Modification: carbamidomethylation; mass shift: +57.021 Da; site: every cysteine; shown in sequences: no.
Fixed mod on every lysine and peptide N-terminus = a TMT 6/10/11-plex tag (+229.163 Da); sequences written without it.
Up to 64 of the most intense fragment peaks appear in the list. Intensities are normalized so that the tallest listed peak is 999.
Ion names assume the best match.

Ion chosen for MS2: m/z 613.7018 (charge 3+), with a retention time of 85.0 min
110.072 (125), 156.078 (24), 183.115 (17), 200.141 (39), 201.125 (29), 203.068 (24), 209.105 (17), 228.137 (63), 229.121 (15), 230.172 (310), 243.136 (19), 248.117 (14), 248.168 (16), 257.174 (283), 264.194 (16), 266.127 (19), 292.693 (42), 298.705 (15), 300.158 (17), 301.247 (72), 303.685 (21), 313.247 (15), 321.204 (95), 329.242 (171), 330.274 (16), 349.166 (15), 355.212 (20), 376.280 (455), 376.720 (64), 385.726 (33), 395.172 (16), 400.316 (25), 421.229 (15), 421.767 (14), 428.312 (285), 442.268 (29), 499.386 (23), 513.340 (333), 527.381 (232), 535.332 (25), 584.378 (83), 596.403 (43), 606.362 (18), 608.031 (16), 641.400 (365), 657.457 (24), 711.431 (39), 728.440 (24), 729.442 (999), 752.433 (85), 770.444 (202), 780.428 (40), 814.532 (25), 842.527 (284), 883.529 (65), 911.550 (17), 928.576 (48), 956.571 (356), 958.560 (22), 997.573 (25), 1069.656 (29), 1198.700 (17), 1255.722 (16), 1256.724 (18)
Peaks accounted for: y1 +K at 376.280; y2 +H at 513.340; y2^2+ at 257.174; y3 +A at 584.378; y3^2+ at 292.693; y4 +G at 641.400; y4^2+ at 321.204; y5 +E at 770.444; y5^2+ at 385.726; y6 +L at 883.529; y6^2+ at 442.268; y7 +N at 997.573; b1 +V at 329.242; b2 +V at 428.312; b3 +V at 527.381; b5 +SD at 729.442; b6 +L at 842.527; b7 +N at 956.571; b8 +L at 1069.656; b9 +E at 1198.700; b10 +G at 1255.722; y5-H2O at 752.433; y5-H2O^2+ at 376.720; b4-H2O at 596.403; b5-H2O at 711.431; a1 at 301.247; a2 at 400.316; a3 at 499.386; a6 at 814.532; a7 at 928.576; p-NH3^3+ at 608.031; int LN-CO at 200.141; int DL-CO at 201.125; int SD at 203.068; int AH at 209.105; int LN at 228.137; int DL at 229.121; int LE at 243.136; int GAH at 266.127; int LEG at 300.158; int EGAH at 395.172; H immonium at 110.072; tag ion at 230.172; b10 iso1 at 1256.724
Suggested sequence: VVVSDLNLEGAHK
Posterior probability: 99%
Modified residues: only the fixed ones
Monoisotopic mass: 1838.0667 Da
Precursor error: +9.1 ppm
Matched intensity: 93%
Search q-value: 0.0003
Source protein: Short-chain dehydrogenase/reductase SDR (Dhaf_2647, B8FW61)
Position in protein: 32-44
Organism: Desulfitobacterium hafniense
Precursor neutral mass: 1838.084 Da
Order not shown by the fragments: S4-D5

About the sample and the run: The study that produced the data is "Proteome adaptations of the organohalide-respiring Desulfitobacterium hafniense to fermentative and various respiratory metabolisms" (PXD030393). Sample source (organism): Desulfitobacterium hafniense DCB-2. Cleavage enzyme: trypsin. Fragmentation was carried out by HCD, with Orbitrap Fusion Lumos as the instrument.